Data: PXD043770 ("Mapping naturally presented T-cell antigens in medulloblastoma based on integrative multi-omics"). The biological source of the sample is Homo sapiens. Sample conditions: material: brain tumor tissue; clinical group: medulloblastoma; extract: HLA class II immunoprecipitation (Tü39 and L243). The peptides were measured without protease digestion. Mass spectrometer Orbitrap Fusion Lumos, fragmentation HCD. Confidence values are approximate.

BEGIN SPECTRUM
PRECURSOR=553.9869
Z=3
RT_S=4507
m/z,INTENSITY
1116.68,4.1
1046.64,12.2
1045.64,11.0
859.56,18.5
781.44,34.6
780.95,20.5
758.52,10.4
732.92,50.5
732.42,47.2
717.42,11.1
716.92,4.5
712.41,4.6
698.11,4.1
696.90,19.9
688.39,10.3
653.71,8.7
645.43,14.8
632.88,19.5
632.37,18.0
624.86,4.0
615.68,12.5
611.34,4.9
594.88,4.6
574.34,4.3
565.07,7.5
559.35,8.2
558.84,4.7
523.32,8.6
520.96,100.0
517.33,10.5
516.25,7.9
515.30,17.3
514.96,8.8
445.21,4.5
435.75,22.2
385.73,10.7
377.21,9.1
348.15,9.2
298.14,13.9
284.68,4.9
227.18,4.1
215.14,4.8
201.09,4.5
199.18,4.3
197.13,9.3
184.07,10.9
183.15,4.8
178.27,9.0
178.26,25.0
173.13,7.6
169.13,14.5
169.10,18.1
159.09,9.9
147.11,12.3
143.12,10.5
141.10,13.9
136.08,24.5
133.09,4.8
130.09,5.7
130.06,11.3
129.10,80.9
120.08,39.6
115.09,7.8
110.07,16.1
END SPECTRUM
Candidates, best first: {"VPAEFAWTIKLTGVK": "99%"}
Molecular formula: C80H126N18O20; Precursor error: -0.4 ppm; Share of listed intensity explained: 65%; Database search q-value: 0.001; From protein: Tissue alpha-L-fucosidase (FUCA1, P04066); Protein positions: 452-466; Organism: Homo sapiens; Order not fixed by the main ion series: L11-V14
Annotated peaks: imm. F at 120.08; y(1)-H2O at 129.10; y(1)-NH3 at 130.09; y(1) at 147.11; imm. W at 159.09; a(2) at 169.13; b(2) at 197.13; internal-PAE at 298.14; internal-AEF at 348.15; internal-PAEF at 445.21; internal-PAEFA at 516.25; y(5) at 517.33; y(14)^3+ at 520.96; y(9)^2+ at 523.32; y(10)^2+ at 558.84; y(11)^2+ at 632.37; y(11)^2+ 13C at 632.88; y(6) at 645.43; y(12)-NH3^2+ at 688.39; y(12)^2+ at 696.90; y(13)^2+ at 732.42; y(13)^2+ 13C at 732.92; y(7) at 758.52; y(14)^2+ at 780.95; y(14)^2+ 13C at 781.44; y(8) at 859.56; y(9) at 1045.64; y(9) 13C at 1046.64; y(10) at 1116.68